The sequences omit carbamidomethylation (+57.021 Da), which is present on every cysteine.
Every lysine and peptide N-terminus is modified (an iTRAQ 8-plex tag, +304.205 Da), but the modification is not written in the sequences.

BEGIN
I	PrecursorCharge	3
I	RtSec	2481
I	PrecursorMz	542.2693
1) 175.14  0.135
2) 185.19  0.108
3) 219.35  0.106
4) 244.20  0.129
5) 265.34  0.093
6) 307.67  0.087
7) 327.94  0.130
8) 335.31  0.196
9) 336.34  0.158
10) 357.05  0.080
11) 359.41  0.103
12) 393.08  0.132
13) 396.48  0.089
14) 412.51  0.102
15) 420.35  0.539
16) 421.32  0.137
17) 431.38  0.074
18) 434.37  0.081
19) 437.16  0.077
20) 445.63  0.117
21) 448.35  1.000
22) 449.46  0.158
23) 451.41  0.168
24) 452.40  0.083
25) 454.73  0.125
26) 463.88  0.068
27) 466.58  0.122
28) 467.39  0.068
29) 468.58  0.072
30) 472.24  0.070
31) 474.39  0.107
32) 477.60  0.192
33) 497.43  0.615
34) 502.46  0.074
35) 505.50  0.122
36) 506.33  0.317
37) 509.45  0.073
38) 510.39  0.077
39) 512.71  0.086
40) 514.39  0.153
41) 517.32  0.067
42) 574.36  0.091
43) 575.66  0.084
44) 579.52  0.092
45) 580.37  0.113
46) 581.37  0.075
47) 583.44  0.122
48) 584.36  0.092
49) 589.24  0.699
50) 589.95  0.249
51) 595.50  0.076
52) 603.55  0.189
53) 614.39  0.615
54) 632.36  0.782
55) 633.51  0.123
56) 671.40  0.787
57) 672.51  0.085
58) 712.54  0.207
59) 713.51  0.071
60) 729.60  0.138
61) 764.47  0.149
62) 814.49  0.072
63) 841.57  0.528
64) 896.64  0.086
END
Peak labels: 175.14: y(1) +R; 335.31: y(2) +C; 448.35: y(3) +I; 517.32: y(4) +S(-h2o); 614.39: y(5) +P; 307.67: y(5) 2+; 671.40: y(6) +G; 393.08: y(7) 2+ +I; 603.55: y(10) 2+ +YEE; 420.35: b(1) +D; 583.44: b(2) +Y; 712.54: b(3) +E; 841.57: b(4) +E; 506.33: b(6) 2+ +IG; 589.24: b(8) 2+ +PS(-h2o); 431.38: y(3)-NH3; 497.43: b(6)-H2O 2+; 580.37: b(8)-H2O 2+; 421.32: b(1) M+1; 449.46: y(3) M+1; 672.51: y(6) M+1; 713.51: b(3) M+1
Call: DYEEIGPS(-h2o)ICR, probability 90%
Modified residues: dehydration on S8 | Molecular formula: C63[13C]7H109N18[15N]O23S | Calculated monoisotopic mass: 1623.7870 Da | Error: -0.5 ppm | Cleavages seen: 10 of 10 | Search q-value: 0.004 | Neutral mass: 1623.786 Da

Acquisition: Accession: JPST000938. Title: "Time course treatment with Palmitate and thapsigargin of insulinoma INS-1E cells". Sample origin: Rattus rattus. Sample conditions: material: INS-1E insulinoma cells; strain: INS-1E. Peptides were produced with trypsin as the protease. Fragmentation by CID; spectra measured on LTQ Orbitrap Velos. Expect fragment mass errors of up to 0.5 m/z.